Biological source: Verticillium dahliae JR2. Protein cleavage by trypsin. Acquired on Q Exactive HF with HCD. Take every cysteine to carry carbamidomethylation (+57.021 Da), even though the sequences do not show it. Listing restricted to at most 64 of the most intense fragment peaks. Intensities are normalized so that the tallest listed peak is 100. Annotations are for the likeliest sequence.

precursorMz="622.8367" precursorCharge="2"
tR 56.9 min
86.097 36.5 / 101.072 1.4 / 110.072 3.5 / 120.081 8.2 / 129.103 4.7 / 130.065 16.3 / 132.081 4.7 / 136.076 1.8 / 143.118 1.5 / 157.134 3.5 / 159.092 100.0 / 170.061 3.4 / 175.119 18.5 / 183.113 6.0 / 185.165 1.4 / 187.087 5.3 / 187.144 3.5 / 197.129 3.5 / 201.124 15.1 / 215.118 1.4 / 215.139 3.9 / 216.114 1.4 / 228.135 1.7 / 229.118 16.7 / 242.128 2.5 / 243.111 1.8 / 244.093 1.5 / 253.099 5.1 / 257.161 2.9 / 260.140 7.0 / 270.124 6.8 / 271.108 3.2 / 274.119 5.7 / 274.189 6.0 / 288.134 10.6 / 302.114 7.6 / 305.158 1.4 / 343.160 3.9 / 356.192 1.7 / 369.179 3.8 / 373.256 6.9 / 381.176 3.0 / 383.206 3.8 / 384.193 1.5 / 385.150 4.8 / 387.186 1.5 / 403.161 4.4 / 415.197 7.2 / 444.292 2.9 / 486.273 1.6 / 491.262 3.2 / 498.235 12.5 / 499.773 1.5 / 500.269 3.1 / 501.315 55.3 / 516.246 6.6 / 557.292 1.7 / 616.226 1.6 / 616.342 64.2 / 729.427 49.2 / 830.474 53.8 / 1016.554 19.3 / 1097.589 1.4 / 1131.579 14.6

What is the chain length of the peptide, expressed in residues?
A total of 11 residues.

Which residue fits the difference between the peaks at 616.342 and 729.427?
Observed difference: 113.085. Matching residue: leucine or isoleucine (L/I). Residue mass: 113.084.

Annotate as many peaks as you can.
immonium L/I: 86.097
immonium W: 159.092
y1: 175.119
TI-CO internal: 187.144
TI-H2O internal: 197.129
a2: 201.124
TI internal: 215.139
GAV internal: 228.135
b2: 229.118
DGA internal: 244.093
y2-NH3: 257.161
WT-CO internal: 260.140
WT-H2O internal: 270.124
DW-CO internal: 274.119
y2: 274.189
WT internal: 288.134
DW internal: 302.114
DGAV internal: 343.160
y3: 373.256
DWT-H2O internal: 385.150
TIDG internal: 387.186
DWT internal: 403.161
b3: 415.197
y4: 444.292
b4-H2O: 498.235
y9-H2O++: 499.773
y9-NH3++: 500.269
y5: 501.315
b4: 516.246
y10-H2O++: 557.292
y6: 616.342
y7: 729.427
y8: 830.474
y9: 1016.554
y10: 1131.579

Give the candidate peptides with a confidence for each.
IDWTIDGAVVR
Confidence in the match: almost certain
Not ruled out: none close

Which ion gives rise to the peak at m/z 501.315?
The peak at m/z 501.315 is assigned to y5, which represents the last 5 residues (GAVVR), charge 1+.

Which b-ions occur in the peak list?
b2, b3 and b4.

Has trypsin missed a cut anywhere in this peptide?
No site was missed.

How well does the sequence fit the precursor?
The calculated value is m/z 622.8353, and the resulting error is +2.2 ppm.